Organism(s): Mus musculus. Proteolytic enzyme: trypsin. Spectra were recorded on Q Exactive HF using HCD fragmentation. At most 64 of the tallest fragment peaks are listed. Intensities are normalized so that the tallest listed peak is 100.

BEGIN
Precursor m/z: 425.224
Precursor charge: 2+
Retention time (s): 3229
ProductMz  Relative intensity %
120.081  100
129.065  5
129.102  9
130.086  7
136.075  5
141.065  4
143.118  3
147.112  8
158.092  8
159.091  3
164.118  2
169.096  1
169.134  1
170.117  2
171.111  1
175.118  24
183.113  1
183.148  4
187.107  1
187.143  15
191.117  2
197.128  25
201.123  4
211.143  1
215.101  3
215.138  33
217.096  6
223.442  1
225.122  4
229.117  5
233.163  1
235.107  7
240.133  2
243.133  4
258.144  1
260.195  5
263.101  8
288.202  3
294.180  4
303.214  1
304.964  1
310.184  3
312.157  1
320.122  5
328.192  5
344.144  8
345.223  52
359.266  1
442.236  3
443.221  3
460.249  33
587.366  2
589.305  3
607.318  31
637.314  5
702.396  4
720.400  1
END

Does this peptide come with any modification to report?
No modifications to list.

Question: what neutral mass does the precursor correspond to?
A neutral mass of 848.433 Da follows from (m/z − 1.00728) × 2.

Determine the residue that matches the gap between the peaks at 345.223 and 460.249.
The residue mass of aspartate (D) is 115.027, which matches the gap of 115.026.

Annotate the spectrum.
120.08: imm(F) | 345.22: y3 | 460.25: y4 | 215.14: a2 | 607.32: y5 | 175.12: y1 | 158.09: y1-17 | 263.10: int. FD | 235.11: int. FD-28 | 320.12: int. FDG | 225.12: b2-18 | 702.40: y6-18 | 243.13: b2 | 443.22: y4-17 | 442.24: y4-18 | 589.31: y5-18 | 143.12: int. GL-28 | 288.20: y2 | 171.11: int. GL | 720.40: y6

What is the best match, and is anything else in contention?
ELFDGLR
Match confidence: firm, 99%